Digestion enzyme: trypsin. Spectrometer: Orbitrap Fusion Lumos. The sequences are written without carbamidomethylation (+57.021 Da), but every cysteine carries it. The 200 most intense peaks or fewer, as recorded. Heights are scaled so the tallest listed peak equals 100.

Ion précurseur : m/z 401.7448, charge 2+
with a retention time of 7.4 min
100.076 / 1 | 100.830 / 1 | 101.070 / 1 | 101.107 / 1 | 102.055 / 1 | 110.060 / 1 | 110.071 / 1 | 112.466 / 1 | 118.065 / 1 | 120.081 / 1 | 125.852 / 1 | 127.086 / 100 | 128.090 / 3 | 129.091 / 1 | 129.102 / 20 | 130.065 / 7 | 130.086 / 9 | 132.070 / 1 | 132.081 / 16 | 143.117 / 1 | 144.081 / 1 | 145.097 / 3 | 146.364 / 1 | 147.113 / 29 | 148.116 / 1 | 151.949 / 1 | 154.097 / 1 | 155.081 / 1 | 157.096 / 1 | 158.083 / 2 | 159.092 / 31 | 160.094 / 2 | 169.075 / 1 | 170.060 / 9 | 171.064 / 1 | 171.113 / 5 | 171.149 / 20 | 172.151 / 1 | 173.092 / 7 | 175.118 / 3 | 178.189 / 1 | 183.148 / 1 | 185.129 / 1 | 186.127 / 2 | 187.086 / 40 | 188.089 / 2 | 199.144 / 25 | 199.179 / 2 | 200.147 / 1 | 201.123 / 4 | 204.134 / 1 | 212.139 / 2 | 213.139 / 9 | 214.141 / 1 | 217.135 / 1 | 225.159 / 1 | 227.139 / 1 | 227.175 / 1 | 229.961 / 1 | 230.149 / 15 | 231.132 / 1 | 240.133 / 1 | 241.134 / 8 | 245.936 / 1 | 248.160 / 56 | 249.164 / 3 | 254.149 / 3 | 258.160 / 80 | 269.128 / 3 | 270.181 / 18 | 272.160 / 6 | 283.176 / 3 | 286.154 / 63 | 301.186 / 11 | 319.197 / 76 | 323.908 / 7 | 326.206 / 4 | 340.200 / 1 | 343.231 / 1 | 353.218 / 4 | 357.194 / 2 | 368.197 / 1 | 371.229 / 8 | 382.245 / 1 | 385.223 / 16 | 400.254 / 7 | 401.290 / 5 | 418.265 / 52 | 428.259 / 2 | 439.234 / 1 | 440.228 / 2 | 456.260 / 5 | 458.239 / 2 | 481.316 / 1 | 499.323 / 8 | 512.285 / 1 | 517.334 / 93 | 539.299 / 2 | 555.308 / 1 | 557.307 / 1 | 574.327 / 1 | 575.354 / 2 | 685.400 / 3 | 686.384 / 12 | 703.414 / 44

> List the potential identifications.
VWVVATK (confidence 0.99)

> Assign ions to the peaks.
y5: 517.334
a2: 258.160
y3: 319.197
b2: 286.154
y2: 248.160
y4: 418.265
y6: 703.414
Imm-W: 159.092
y1: 147.113
internal VV: 199.144
y1-H2O: 129.102
internal VV-CO: 171.149
internal VVA: 270.181
b3: 385.223
y2-H2O: 230.149
y6-NH3: 686.384
y3-H2O: 301.186
y1-NH3: 130.086
y5-H2O: 499.323
internal VVAT: 371.229
internal AT: 173.092
y4-H2O: 400.254
internal VAT: 272.160
internal WVVA: 456.260
internal VA: 171.113
y4-NH3(2+): 201.123
y2 iso1: 249.164
internal AT-CO: 145.097
internal VAT-H2O: 254.149
y6-H2O: 685.400
Imm-W iso1: 160.094
internal VA-CO: 143.117
internal VV iso1: 200.147
y1 iso1: 148.116
internal AT-H2O: 155.081
internal VV-CO iso1: 172.151
y2-NH3: 231.132
Imm-K: 101.107

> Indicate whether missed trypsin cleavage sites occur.
No missed cleavages.

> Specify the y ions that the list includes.
y1, y2, y3, y4, y5 and y6.

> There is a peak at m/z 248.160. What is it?
m/z 248.160 corresponds to y2, i.e. the last 2 residues (TK), charge 1+.